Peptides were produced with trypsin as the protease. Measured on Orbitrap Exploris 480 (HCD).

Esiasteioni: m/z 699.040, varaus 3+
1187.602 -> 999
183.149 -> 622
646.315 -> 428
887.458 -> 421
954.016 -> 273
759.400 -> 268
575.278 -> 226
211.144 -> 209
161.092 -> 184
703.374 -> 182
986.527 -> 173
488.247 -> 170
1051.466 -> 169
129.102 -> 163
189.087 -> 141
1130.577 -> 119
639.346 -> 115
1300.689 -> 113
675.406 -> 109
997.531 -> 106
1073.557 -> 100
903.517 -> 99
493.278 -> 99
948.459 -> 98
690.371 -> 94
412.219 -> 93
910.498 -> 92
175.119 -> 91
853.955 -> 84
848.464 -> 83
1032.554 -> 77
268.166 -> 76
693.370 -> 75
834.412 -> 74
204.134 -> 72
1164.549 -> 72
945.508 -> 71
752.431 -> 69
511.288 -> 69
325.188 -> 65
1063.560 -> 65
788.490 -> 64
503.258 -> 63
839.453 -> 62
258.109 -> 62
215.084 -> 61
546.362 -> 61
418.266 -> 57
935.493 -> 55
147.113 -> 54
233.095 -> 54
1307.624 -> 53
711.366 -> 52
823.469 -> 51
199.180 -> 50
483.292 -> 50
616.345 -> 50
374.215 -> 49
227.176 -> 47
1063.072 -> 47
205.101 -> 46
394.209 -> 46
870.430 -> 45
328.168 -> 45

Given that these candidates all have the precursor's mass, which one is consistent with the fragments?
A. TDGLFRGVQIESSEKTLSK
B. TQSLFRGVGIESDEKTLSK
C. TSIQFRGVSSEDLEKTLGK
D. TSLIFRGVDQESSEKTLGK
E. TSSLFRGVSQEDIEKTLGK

Answer: E, TSSLFRGVSQEDIEKTLGK. b and y ions matched to peaks: 4 for A, 2 for B, 13 for C, 8 for D and 17 for E.

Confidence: very strong
Peak labels: 147.113 -> y1, 204.134 -> y2, 418.266 -> y4, 546.362 -> y5, 675.406 -> y6, 788.490 -> y7, 903.517 -> y8, 1032.554 -> y9, 853.955 -> y15²⁺, 910.498 -> y16²⁺, 954.016 -> y17²⁺, 997.531 -> y18²⁺, 189.087 -> b2, 848.464 -> b8, 935.493 -> b9, 1063.560 -> b10, 1307.624 -> b12, 129.102 -> y1-H2O, 945.508 -> y17-NH3²⁺, 258.109 -> b3-H2O, 161.092 -> a2, 693.370 -> precursor-NH3³⁺